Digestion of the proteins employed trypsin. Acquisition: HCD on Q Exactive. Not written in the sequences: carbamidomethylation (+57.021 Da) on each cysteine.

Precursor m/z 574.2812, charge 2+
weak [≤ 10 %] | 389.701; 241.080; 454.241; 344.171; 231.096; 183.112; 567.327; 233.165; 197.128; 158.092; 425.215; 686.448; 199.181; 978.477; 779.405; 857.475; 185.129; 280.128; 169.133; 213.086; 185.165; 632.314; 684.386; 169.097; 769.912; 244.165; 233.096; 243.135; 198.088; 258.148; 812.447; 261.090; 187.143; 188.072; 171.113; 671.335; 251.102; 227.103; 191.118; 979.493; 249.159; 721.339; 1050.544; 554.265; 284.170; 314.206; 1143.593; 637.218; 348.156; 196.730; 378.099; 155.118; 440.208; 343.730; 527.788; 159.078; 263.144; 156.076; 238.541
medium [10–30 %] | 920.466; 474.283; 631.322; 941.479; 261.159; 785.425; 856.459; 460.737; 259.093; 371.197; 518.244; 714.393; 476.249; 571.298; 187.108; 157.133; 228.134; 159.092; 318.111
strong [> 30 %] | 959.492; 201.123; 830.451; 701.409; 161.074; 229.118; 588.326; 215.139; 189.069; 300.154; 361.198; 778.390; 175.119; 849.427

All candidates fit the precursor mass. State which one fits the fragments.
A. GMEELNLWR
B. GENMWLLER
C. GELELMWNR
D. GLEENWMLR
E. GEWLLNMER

Answer: A
Matched b and y ions by option: 9 for A, 1 for B, 2 for C, 3 for D and 1 for E.

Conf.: near certain, 99%
Fragment matches:
y7+	959.492
y6+	830.451
y5+	701.409
a2+	161.074
y4+	588.326
internal EL-CO	215.139
b2+	189.069
y2+	361.198
y1+	175.119
y3+	474.283
y7-H2O+	941.479
internal EE	259.093
y4-NH3+	571.298
internal LN	228.134
immonium W	159.092
b3+	318.111
internal EE-H2O	241.080
y2-NH3+	344.171
internal EE-CO	231.096
y1-NH3+	158.092
y5-NH3+	684.386
internal ME-CO	233.096
internal EL	243.135
y6-H2O+	812.447
internal ME	261.090
Probably co-isolated: DLAAFIM(+15.99)SHK [z=2] - b2+ 229.118, y2+ 284.170, b3+ 300.154, y5+ 631.322, y6+ 778.390, y7+ 849.427, y8+ 920.466